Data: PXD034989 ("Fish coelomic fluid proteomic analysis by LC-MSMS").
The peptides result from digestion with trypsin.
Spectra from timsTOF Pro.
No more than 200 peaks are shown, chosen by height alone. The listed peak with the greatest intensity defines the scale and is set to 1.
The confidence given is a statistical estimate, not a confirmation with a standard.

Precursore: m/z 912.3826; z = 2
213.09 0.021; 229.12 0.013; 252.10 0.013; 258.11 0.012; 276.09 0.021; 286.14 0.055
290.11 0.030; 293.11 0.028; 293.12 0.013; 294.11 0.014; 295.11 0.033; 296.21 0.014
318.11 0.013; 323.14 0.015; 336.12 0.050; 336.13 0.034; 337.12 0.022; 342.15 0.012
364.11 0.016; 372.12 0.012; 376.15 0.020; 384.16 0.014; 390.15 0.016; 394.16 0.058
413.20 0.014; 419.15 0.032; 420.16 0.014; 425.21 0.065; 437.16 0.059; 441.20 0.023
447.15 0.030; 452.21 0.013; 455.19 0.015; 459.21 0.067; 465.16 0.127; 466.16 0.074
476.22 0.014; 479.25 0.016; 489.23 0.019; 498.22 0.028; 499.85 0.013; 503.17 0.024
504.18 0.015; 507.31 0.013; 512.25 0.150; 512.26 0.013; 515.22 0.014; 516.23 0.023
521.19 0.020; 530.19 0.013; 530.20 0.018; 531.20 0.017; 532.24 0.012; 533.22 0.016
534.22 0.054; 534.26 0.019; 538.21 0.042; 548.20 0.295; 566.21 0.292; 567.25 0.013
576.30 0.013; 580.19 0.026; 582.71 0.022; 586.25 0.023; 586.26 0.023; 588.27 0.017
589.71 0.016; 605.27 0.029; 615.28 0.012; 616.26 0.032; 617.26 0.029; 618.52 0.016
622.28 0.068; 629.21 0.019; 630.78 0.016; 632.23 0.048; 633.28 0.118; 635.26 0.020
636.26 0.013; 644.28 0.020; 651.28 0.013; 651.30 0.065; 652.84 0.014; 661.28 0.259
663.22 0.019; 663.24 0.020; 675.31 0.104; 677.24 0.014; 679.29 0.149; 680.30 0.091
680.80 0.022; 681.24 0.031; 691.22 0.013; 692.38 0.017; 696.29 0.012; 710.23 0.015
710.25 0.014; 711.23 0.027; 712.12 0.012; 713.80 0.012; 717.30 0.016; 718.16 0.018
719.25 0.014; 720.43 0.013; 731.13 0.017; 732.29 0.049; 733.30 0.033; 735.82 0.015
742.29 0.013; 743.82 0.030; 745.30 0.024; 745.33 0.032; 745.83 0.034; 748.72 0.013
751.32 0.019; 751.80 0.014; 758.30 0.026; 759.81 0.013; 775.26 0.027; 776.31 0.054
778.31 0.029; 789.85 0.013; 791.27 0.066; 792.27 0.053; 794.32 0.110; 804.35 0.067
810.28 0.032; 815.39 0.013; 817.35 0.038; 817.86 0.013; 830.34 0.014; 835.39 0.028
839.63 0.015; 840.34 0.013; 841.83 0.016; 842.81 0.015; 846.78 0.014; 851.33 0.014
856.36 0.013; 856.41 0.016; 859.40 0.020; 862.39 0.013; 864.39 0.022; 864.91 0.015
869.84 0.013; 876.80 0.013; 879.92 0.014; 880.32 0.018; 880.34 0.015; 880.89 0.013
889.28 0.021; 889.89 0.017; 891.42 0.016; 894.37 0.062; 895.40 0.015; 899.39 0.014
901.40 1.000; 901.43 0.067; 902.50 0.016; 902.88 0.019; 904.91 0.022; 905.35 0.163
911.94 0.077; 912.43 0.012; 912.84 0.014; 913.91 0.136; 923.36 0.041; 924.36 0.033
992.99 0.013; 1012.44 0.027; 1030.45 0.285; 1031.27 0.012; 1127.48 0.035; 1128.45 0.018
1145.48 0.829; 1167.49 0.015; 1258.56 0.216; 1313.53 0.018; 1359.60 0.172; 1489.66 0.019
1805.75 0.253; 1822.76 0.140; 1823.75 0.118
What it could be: {"GDYETIDEPEYSYSR": "99%"}
Chemical formula: C79H110N18O32; Intensity explained: 59%; Bonds covered: 10 of 14; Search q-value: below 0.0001; Stretches of unproven order: G1-Y3, Y13-R15
Peak assignments:
ion	m/z
internal ID	229.12
b3-H2O	318.11
b3	336.12
b3 isotope	337.12
internal YET-H2O	376.15
internal YET	394.16
y3	425.21
a4	437.16
b4-H2O	447.15
internal ETID	459.21
b4	465.16
b4 isotope	466.16
y4	512.25
a5	538.21
b5-H2O	548.20
b5	566.21
a6	651.30
b6-H2O	661.28
y5	675.31
b6	679.29
b6 isotope	680.30
y12-H2O++	735.82
b7-H2O	776.31
b7	794.32
y6	804.35
y13-H2O++	817.35
y13-H2O++ isotope	817.86
y7	901.40
b8-H2O	905.35
b8	923.36
b8 isotope	924.36
y8-H2O	1012.44
y8	1030.45
y9-NH3	1128.45
y9	1145.48
y10	1258.56
y11	1359.60
precursor	1823.75